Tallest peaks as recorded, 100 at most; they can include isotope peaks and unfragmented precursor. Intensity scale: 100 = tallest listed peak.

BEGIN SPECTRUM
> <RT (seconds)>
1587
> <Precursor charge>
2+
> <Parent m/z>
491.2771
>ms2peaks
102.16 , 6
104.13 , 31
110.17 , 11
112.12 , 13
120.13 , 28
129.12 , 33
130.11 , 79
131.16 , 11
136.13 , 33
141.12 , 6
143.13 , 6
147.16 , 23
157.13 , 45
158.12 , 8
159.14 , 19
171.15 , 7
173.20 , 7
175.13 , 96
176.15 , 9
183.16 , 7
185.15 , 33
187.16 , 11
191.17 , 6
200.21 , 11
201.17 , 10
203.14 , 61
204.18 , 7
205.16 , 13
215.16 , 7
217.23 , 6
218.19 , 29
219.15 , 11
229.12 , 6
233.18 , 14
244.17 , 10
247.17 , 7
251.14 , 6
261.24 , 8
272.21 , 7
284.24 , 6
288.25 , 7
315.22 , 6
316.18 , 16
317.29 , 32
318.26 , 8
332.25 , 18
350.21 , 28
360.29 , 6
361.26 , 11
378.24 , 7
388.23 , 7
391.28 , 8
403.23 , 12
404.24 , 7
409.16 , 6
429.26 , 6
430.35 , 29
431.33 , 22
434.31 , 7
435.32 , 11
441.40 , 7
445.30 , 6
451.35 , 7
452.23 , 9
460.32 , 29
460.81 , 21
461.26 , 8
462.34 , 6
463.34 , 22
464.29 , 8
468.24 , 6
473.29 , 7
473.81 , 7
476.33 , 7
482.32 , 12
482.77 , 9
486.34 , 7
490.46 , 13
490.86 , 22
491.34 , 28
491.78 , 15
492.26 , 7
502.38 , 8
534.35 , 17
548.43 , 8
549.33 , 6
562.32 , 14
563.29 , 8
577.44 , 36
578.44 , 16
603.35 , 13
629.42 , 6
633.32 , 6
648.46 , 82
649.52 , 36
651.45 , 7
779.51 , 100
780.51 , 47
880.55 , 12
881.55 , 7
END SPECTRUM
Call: TTMAFLVAK 0.99
Modifications: none
Formula: C45H76N10O12S
Precursor error: +3.2 ppm
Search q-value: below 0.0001
From protein: AAA ATPase central domain protein (Nmar_0270, A9A338)
Residues: 49-57
Order taken from the database: none
Peak annotations: y1 +K (147.16); y2 +A (218.19); y3 +V (317.29); y4 +L (430.35); y5 +F (577.44); y6 +A (648.46); y7 +M (779.51); y8 +T (880.55); b2 +TT (203.14); y1-18 (129.12); y1-17 (130.11); y2-18 (200.21); b2-18 (185.15); b3-18 (316.18); b5-18 (534.35); a2 (175.13); p-18^2 (482.32); imm M (104.13); imm F (120.13); y5+i (578.44); y6+i (649.52); y7+i (780.51); y8+i (881.55)

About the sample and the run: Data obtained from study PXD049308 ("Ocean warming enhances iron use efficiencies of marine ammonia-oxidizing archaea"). Sampled organism(s): Nitrosopumilus maritimus SCM1. Conditions of this sample: strain: SCM1; material: whole cells; medium: trace metal clean medium with 1 mM ammonia. The digest was prepared with trypsin. Source instrument: Orbitrap Fusion. Fragment m/z values are accurate only to about 0.5.